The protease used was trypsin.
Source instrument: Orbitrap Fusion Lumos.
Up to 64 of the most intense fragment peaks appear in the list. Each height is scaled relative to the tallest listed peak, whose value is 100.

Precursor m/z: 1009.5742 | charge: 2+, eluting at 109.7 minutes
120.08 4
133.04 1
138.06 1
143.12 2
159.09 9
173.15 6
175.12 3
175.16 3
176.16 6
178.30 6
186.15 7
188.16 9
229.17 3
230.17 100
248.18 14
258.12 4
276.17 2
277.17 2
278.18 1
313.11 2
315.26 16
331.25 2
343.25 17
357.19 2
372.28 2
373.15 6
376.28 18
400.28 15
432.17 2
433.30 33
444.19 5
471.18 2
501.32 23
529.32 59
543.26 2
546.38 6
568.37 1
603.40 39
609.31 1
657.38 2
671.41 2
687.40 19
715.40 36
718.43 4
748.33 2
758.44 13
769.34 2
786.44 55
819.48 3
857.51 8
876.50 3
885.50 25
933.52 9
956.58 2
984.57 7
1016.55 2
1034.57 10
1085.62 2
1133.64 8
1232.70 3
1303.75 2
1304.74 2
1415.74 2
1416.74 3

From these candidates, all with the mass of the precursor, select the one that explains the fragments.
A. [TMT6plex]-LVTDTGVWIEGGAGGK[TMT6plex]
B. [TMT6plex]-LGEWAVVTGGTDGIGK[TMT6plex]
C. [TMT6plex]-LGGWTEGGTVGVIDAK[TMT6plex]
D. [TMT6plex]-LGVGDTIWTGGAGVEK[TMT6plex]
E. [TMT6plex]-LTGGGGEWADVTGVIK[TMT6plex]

The answer is B, [TMT6plex]-LGEWAVVTGGTDGIGK[TMT6plex].

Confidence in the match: secure, 99%
Fragment assignments: 376.28 -> y1 +K[TMT6plex]; 433.30 -> y2 +G; 546.38 -> y3 +I; 603.40 -> y4 +G; 718.43 -> y5 +D; 819.48 -> y6 +T; 876.50 -> y7 +G; 933.52 -> y8 +G; 1034.57 -> y9 +T; 1133.64 -> y10 +V; 1232.70 -> y11 +V; 1303.75 -> y12 +A; 343.25 -> b1 +[TMT6plex]-L; 400.28 -> b2 +G; 529.32 -> b3 +E; 715.40 -> b4 +W; 786.44 -> b5 +A; 885.50 -> b6 +V; 984.57 -> b7 +V; 1085.62 -> b8 +T; 1415.74 -> b12; 1016.55 -> y9-H2O; 315.26 -> a1; 372.28 -> a2; 501.32 -> a3; 687.40 -> a4; 758.44 -> a5; 857.51 -> a6; 956.58 -> a7; 258.12 -> internal WA; 357.19 -> internal WAV; 373.15 -> internal GEW; 444.19 -> internal GEWA; 159.09 -> immonium W; 230.17 -> tag ion; 1304.74 -> y12 13C; 1416.74 -> b12 13C